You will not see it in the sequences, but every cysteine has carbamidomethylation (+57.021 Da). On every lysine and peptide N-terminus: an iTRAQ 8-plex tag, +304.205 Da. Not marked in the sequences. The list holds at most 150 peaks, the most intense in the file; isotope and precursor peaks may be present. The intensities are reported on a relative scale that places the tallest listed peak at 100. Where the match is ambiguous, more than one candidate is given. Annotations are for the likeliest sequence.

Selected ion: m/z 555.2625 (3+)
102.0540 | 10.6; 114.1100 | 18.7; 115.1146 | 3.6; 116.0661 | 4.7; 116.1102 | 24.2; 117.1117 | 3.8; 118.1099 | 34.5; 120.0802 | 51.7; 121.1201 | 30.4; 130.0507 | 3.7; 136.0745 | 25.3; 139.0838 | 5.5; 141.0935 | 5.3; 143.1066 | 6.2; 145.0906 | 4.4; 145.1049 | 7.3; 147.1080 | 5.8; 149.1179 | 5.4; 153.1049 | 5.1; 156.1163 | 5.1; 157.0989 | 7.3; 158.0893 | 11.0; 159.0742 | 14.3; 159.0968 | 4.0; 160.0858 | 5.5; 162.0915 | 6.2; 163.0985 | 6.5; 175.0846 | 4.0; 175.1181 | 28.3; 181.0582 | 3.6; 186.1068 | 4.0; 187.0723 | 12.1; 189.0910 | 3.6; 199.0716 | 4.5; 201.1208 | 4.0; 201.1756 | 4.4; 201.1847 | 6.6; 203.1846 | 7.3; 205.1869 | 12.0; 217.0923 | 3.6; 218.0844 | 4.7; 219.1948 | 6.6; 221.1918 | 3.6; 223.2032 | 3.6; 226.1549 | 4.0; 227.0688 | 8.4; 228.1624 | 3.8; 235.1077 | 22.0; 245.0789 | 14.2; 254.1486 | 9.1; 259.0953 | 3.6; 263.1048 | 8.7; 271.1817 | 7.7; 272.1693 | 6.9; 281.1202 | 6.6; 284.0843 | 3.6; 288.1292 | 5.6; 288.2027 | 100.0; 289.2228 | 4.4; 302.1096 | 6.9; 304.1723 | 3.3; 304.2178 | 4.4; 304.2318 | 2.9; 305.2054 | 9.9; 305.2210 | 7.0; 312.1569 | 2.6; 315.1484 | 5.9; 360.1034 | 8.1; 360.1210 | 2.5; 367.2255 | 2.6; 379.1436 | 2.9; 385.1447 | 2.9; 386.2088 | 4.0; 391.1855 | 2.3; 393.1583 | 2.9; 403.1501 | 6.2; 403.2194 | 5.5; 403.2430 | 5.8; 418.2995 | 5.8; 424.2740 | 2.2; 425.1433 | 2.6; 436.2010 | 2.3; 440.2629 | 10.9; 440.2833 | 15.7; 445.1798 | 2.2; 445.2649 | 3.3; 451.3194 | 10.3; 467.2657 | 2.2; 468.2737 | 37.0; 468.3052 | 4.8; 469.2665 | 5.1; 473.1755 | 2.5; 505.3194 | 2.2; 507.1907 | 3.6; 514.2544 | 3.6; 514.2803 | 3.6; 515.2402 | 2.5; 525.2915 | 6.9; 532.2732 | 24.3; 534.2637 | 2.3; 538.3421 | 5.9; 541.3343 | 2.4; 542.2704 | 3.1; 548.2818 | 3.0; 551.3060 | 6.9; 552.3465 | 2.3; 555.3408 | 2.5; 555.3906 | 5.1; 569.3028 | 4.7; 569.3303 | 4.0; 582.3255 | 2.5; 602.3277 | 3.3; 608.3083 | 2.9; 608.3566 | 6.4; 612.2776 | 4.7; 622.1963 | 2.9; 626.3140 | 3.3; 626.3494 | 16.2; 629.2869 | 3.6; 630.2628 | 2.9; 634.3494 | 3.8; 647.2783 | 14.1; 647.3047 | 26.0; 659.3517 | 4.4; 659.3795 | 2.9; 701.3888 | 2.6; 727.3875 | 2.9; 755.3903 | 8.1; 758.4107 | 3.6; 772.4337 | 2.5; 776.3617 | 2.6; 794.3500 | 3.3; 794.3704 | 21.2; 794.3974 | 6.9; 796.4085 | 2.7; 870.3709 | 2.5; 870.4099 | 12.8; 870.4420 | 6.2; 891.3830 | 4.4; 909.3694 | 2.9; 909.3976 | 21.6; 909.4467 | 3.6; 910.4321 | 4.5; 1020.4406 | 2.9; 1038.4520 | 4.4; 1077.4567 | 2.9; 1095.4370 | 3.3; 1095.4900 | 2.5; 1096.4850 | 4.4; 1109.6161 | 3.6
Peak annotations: 102.05 = Imm-E, 114.11 = tag reporter, 115.11 = tag reporter, 116.11 = tag reporter, 117.11 = tag reporter, 118.11 = tag reporter, 121.12 = tag reporter, 136.07 = Imm-Y, 158.09 = y_1-NH3+, 175.12 = y_1+, 187.07 = GE internal, 227.07 = ED-H2O internal, 235.11 = DF-CO internal, 245.08 = ED internal, 263.10 = DF internal, 271.18 = y_2-NH3+, 288.20 = y_2+, 315.15 = y_5-H2O++, 360.10 = DED internal, 386.21 = y_3-NH3+, 403.15 = TGED internal, 440.28 = a_1+, 468.27 = b_1+, 514.25 = y_4-H2O+, 515.24 = y_4-NH3+, 532.27 = y_4+, 541.33 = a_2+, 551.31 = b_2-H2O+, 569.33 = b_2+, 626.35 = b_3+, 629.29 = y_5-H2O+, 630.26 = y_5-NH3+, 647.30 = y_5+, 755.39 = b_4+, 776.36 = y_6-H2O+, 794.37 = y_6+, 870.41 = b_5+, 891.38 = y_7-H2O+, 909.40 = y_7+, 1020.44 = y_8-H2O+, 1038.45 = y_8+, 1077.46 = y_9-H2O+
Rank 1: YTGEDFDEDLR, probability 0.99
Elemental formula: C65[13C]7H106N17[15N]O27 | Mass error: -1.4 ppm | Explained intensity: 53% | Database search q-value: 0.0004 | Source protein: AAA+ ATPase domain-containing protein (DYNC1H1, A0ABI7XU61) | Location: 2967-2977 | Species: Felis catus | Observed mass: 1662.766 Da

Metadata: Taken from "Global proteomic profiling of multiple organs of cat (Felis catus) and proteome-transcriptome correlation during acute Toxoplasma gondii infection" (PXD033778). Species sampled: Felis catus. Sample conditions: time: 7 days post-infection. Enzyme: trypsin. Run on TripleTOF 5600.